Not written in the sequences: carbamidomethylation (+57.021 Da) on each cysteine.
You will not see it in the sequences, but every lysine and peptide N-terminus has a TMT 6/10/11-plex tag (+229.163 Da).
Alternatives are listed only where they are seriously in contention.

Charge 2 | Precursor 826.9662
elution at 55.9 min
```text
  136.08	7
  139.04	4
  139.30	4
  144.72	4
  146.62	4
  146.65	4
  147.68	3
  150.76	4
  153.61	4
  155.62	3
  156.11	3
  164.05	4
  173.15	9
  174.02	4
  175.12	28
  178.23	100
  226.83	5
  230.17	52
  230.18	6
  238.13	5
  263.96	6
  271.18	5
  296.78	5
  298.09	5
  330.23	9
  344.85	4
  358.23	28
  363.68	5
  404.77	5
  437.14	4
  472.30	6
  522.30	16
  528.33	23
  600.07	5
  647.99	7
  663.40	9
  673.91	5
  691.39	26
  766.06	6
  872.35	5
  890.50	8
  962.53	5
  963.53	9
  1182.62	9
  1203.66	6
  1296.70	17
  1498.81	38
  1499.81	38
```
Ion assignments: 175.12 y1 +R, 522.30 y4 +AYL, 962.53 y8, 1182.62 y10 +GY, 358.23 b1 +Q, 528.33 b3 +LG, 691.39 b4 +Y, 271.18 y2-NH3, 330.23 a1, 663.40 a4, 136.08 imm Y, 230.17 tag ion
Candidate peptides: {"QLGYPTLEAYLR": 0.99}
Elemental formula: C74[13C]4H122N17[15N]O21
Calculated monoisotopic mass: 1651.9136 Da
Intensity explained: 38%
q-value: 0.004
Taxon: Rattus norvegicus
Residues the ladder does not order: P5-E8, A9-L11

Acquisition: Material from Rattus norvegicus was analysed. Thermal proteome profiling is applied to tissues from animals dosed with the histone deacetylase inhibitor panobinostat, and to whole blood, to map proteome-wide thermal stability and organ-specific target and off-target engagement. Samples heated across a temperature range are multiplexed with TMT10 labels, so each run holds several temperature points. Enzymatic digestion was performed using trypsin. Instrument used: Q Exactive. Fragmentation used: HCD.